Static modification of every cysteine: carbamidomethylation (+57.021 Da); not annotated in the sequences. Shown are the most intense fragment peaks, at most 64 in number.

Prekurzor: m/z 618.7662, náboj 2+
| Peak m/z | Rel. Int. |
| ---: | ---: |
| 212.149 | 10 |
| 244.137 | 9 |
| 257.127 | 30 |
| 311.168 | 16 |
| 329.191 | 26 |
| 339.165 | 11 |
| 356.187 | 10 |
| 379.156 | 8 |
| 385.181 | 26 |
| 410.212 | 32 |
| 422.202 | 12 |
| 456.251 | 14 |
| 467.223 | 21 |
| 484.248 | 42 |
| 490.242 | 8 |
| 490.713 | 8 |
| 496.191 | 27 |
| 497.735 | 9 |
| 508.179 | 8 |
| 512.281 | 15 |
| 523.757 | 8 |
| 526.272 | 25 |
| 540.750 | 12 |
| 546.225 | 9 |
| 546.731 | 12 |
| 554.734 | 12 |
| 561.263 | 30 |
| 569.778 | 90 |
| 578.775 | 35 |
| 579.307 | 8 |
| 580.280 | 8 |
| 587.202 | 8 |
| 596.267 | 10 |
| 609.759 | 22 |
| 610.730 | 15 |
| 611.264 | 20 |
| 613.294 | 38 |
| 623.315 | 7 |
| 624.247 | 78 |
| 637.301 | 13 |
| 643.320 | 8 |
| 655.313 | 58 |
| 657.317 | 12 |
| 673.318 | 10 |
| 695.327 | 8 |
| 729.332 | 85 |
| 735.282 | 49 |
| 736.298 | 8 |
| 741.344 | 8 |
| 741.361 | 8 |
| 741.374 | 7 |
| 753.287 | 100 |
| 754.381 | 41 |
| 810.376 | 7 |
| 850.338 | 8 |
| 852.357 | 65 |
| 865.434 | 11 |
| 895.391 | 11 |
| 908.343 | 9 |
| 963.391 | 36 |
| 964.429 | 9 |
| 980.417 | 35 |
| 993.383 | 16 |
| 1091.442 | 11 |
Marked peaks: {"329.191": "y(3) +PGR", "496.191": "y(4) +S(+79.97)", "624.247": "y(6) +GA", "753.287": "y(7) +E", "852.357": "y(8) +V", "980.417": "y(9) +Q", "490.713": "y(9)^2+", "554.734": "y(10)^2+ +Q", "257.127": "b(3) +GAQ", "385.181": "b(4) +Q", "484.248": "b(5) +V", "613.294": "b(6) +E", "741.361": "b(8) +GA", "908.343": "b(9) +S(+79.97)", "526.272": "y(6)-98", "655.313": "y(7)-98", "735.282": "y(7)-18", "754.381": "y(8)-98", "963.391": "y(9)-17", "1091.442": "y(10)-17", "546.225": "y(10)-17^2+", "467.223": "b(5)-17", "596.267": "b(6)-17", "810.376": "b(9)-98", "964.429": "b(11)-98", "569.778": "parent-98^2+", "609.759": "parent-18^2+"}
What it could be:
#1 GAQQVEGAS(+79.97)PGR - 0.99
Elemental formula: C46H78N17O21P; Calculated monoisotopic mass: 1235.5296 Da; Bond coverage: 7 of 11; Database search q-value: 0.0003; Precursor neutral mass: 1235.518 Da; Cleavage: one end was not made by the enzyme

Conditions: Species of origin: Homo sapiens. The digest was prepared with trypsin. Acquisition instrument: autoflex.